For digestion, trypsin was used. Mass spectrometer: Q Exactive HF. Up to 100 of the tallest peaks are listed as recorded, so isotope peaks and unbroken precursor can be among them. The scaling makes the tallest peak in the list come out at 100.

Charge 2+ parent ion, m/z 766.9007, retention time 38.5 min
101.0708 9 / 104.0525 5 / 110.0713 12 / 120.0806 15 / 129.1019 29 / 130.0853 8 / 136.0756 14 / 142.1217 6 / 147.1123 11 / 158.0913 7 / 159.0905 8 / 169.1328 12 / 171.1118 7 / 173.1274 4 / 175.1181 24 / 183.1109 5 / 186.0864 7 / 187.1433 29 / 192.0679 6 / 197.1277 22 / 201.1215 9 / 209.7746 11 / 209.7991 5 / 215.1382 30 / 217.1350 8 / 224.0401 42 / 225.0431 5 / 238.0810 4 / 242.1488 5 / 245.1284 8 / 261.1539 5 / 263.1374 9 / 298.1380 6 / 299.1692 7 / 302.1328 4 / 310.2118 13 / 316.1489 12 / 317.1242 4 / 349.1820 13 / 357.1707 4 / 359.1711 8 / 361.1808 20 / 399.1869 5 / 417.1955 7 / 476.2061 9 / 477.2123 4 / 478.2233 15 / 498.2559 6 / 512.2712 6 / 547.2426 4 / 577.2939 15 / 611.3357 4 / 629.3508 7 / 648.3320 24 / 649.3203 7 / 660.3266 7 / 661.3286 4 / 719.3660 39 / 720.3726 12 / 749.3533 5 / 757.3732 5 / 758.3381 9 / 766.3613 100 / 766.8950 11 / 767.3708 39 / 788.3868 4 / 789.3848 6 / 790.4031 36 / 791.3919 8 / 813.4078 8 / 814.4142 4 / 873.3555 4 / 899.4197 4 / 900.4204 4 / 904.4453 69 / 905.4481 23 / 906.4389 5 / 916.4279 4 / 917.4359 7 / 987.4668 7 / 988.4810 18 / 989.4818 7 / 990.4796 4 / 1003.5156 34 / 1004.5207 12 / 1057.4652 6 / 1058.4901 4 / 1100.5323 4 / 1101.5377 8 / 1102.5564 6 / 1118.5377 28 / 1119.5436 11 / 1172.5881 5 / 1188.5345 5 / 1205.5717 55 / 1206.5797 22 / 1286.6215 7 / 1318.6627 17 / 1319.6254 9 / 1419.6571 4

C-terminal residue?
That is arginine (R).

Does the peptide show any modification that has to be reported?
No, there is none to report.

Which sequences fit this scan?
1. LTLSDVNAAAVESSR - 99%

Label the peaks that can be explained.
y1-NH3 158.0913, internal-AV 171.1118, internal-LS-CO 173.1274, y1 175.1181, internal-LS-H2O 183.1109, internal-NA 186.0864, a2 187.1433, b2-H2O 197.1277, internal-LS 201.1215, b2 215.1382, internal-AAV 242.1488, internal-LSD-H2O 298.1380, internal-SDV 302.1328, b3-H2O 310.2118, internal-LSD 316.1489, y3 349.1820, internal-TLSD 417.1955, y4 478.2233, b5-H2O 512.2712, y5 577.2939, b6-H2O 611.3357, b6 629.3508, y6 648.3320, y7 719.3660, y7 isotope 720.3726, precursor^2 766.8950, y8 790.4031, y9 904.4453, y9 isotope 905.4481, y10 1003.5156, y10 isotope 1004.5207, y11-H2O 1100.5323, y11 1118.5377, y11 isotope 1119.5436, y12-NH3 1188.5345, y12 1205.5717, y12 isotope 1206.5797, y13 1318.6627

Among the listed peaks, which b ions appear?
b2 and b6.

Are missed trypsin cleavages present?
Missed sites: 0.

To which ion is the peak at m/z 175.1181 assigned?
The peak at m/z 175.1181 is y1: the last residue (R), charge 1+.

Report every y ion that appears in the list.
y1, y3, y4, y5, y6, y7, y8, y9, y10, y11, y12 and y13.